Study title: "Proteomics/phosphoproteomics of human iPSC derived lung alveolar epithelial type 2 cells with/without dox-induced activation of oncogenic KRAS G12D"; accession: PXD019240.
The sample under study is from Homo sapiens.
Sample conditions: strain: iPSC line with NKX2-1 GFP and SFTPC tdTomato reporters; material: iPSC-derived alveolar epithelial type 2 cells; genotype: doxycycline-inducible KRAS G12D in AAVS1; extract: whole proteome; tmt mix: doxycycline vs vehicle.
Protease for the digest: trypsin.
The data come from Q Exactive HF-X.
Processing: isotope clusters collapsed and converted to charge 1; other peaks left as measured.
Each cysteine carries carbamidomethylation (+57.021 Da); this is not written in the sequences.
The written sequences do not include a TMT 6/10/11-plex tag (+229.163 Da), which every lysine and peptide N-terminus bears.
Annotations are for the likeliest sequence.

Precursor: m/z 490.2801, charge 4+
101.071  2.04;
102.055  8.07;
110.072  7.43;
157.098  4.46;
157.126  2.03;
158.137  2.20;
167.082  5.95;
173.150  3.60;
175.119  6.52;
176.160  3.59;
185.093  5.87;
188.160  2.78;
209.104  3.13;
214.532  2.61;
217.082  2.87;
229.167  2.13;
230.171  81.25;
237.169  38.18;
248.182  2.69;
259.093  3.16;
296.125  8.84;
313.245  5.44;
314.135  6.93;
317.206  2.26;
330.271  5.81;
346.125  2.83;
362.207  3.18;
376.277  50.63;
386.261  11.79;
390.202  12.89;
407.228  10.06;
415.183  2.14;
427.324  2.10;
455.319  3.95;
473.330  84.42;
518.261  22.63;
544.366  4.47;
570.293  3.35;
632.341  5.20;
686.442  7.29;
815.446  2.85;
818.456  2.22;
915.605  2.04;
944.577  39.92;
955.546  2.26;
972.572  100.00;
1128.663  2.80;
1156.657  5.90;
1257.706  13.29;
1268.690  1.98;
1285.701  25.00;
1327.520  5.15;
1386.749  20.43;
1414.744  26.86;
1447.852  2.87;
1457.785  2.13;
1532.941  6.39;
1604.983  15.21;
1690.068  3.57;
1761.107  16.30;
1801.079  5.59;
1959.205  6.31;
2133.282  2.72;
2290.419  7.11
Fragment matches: 376.277 [y1], 473.330 [y2], 237.169 [y2^2+], 544.366 [y3], 390.202 [b1], 518.261 [b2], 972.572 [b4], 1156.657 [b6], 1285.701 [b7], 1414.744 [b8], 455.319 [y2-H2O], 955.546 [b4-NH3], 362.207 [a1], 944.577 [a4], 1128.663 [a6], 1257.706 [a7], 1386.749 [a8], 157.098 [int PS-CO], 167.082 [int PS-H2O], 185.093 [int PS], 217.082 [int SE], 259.093 [int EE], 296.125 [int PSE-H2O], 314.135 [int PSE], 346.125 [int SEE], 101.071 [Imm-Q], 102.055 [Imm-E], 230.171 [tag ion]
Shortlist:
#1 CQPKPSEEAPK (99%)
Modifications: only the fixed ones; Formula: C77[13C]12H147N18[15N]3O25S; Theoretical neutral mass: 1957.0911 Da; Precursor mass error: +0.1 ppm; Intensity explained: 77%; Bonds covered: 8 of 10; Source protein: Coiled-coil domain-containing protein 86 (CCDC86, Q9H6F5); Location: 116-126; Protein's organism: Homo sapiens; Order not shown by the fragments: P3-K4, P5-S6